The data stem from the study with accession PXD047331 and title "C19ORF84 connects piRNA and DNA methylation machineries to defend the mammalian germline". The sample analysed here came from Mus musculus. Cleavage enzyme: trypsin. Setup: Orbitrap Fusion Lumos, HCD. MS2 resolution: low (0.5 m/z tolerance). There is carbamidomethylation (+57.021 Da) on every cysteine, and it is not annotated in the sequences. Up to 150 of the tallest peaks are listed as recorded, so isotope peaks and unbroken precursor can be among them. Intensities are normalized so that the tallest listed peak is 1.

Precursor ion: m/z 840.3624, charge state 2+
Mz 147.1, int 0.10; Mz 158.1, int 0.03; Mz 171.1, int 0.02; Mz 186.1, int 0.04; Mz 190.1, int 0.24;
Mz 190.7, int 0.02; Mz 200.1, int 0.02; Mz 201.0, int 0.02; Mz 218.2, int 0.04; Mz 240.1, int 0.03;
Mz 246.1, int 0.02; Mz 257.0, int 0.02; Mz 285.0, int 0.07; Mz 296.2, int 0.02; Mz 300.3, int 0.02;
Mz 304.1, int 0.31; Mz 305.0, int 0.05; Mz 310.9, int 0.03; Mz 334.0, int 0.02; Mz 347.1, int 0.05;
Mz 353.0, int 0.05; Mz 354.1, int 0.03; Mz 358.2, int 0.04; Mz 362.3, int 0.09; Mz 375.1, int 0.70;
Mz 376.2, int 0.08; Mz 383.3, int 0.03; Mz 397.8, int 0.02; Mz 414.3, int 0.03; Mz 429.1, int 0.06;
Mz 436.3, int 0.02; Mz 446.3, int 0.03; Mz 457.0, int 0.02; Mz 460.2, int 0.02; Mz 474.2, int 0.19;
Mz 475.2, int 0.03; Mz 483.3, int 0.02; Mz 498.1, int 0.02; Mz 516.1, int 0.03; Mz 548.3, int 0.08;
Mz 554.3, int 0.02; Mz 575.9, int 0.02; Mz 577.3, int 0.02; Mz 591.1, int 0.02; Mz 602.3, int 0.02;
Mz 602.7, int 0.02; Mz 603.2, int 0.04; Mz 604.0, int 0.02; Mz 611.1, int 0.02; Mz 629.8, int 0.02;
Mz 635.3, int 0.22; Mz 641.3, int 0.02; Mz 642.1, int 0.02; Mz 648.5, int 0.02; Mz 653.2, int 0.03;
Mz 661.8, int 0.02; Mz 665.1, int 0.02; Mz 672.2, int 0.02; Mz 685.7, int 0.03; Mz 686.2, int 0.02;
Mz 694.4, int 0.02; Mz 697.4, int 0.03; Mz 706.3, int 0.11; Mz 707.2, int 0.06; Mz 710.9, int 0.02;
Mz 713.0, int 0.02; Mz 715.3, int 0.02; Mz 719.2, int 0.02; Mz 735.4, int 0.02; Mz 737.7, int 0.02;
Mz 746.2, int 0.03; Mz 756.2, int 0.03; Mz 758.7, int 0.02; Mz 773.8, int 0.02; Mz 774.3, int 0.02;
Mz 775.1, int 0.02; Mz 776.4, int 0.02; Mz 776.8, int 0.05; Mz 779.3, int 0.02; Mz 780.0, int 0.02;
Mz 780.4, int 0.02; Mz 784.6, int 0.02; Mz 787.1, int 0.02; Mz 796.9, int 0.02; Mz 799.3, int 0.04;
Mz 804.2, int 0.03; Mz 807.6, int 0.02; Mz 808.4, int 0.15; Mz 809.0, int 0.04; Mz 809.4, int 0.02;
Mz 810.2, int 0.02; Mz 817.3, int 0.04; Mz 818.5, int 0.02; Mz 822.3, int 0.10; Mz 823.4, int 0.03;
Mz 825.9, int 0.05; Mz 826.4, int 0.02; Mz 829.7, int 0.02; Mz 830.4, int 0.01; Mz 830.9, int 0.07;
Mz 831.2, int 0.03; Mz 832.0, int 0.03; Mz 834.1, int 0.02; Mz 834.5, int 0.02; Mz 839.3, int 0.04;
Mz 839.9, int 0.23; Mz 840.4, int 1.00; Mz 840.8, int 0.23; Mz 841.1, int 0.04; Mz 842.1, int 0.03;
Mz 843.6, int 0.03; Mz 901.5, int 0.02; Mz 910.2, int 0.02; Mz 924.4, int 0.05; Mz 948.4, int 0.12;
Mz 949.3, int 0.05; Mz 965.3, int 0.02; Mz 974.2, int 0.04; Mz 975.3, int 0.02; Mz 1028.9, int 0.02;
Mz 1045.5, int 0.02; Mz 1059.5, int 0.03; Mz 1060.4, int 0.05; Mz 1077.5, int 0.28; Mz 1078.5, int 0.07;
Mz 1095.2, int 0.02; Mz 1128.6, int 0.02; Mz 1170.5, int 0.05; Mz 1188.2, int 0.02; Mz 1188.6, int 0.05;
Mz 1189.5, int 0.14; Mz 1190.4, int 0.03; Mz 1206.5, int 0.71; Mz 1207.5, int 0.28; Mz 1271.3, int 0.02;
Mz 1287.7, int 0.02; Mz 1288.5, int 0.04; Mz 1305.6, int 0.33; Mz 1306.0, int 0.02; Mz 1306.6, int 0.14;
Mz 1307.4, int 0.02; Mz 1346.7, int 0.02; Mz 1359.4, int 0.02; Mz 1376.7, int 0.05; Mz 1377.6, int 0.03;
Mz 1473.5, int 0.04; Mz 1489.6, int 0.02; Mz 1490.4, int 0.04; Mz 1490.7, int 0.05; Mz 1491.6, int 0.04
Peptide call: (ac)-M(ox)NAVEENQASGESQK
Confidence: 99%
Modifications: acetylation on the N-terminus and oxidation on M1
Elemental formula: C65H106N20O30S
Backbone bonds with an ion: 12 of 14
Ions assigned:
ion	m/z
y(1) +K	147.1
y(3) +SQ	362.3
y(5) +GE	548.3
y(6) +S	635.3
y(7) +A	706.3
y(9) +NQ	948.4
y(10) +E	1077.5
y(11) +E	1206.5
y(12) +V	1305.6
y(14) +NA	1490.7
b(1) +(ac)-M(ox)	190.1
b(2) +N	304.1
b(3) +A	375.1
b(4) +V	474.2
b(5) +E	603.2
b(9)	1045.5
b(11) +SG	1189.5
y(10)-H2O	1059.5
y(12)-NH3	1288.5
b(3)-NH3	358.2
b(6)-NH3	715.3
a(3)	347.1
precursor-H2O++	830.9
b(3) 13C	376.2
b(4) 13C	475.2
y(7) 13C	707.2
y(9) 13C	949.3
y(10) 13C	1078.5
b(11) 13C	1190.4
y(11) 13C	1207.5
y(14) 13C	1491.6